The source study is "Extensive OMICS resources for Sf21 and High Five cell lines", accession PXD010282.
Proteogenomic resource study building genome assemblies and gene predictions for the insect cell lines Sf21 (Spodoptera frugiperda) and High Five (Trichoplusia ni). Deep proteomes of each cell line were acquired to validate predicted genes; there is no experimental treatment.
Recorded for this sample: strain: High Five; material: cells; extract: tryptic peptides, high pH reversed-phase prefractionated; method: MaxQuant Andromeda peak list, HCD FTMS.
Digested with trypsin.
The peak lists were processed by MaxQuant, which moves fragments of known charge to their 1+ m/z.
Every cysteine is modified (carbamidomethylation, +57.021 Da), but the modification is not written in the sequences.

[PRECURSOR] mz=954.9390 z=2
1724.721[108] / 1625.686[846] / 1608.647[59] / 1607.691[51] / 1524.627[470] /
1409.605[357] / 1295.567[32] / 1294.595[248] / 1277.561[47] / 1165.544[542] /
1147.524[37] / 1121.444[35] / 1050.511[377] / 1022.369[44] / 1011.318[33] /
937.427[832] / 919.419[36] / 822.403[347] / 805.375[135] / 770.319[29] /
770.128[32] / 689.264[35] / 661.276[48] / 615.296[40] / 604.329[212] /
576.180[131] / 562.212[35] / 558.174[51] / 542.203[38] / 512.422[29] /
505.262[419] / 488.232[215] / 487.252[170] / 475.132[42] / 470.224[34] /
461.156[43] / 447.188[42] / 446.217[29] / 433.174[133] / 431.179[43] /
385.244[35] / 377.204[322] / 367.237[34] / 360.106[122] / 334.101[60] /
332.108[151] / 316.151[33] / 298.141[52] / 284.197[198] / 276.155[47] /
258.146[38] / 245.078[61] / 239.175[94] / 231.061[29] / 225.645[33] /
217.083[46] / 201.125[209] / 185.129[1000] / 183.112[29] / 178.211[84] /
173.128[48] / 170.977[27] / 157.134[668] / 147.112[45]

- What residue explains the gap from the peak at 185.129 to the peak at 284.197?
  For a gap of 99.068, the match is valine (V), with residue mass 99.068.

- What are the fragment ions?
  147.112: y1 | 276.155: y2 | 377.204: y3 | 505.262: y4 | 604.329: y5 | 822.403: y6 | 937.427: y7 | 1050.511: y8 | 1165.544: y9 | 1294.595: y10 | 1409.605: y11 | 1524.627: y12 | 1625.686: y13 | 919.419: y15^2 | 185.129: b2 | 284.197: b3 | 385.244: b4 | 615.296: b6 | 258.146: y2-18 | 487.252: y4-18 | 488.232: y4-17 | 805.375: y6-17 | 1147.524: y9-18 | 1277.561: y10-17 | 1607.691: y13-18 | 1608.647: y13-17 | 367.237: b4-18 | 157.134: a2 | 173.128: int VT-28 | 183.112: int VT-18 | 201.125: int VT | 217.083: int TD | 231.061: int DD | 245.078: int DE | 298.141: int VTD-18 | 316.151: int VTD | 332.108: int TDD | 334.101: int DW[+31.9898] | 360.106: int DDE | 431.179: int VTDD | 433.174: int DW[+31.9898]V | 447.188: int IDW[+31.9898] | 475.132: int DDED | 562.212: int DIDW[+31.9898]

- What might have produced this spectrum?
  ALVTDDEDIDW[+31.9898]VQTEK
ID confidence: fairly confident, 90%
Close rivals: none

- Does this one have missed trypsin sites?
  Missed cleavages: none.

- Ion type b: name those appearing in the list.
  b2, b3, b4 and b6.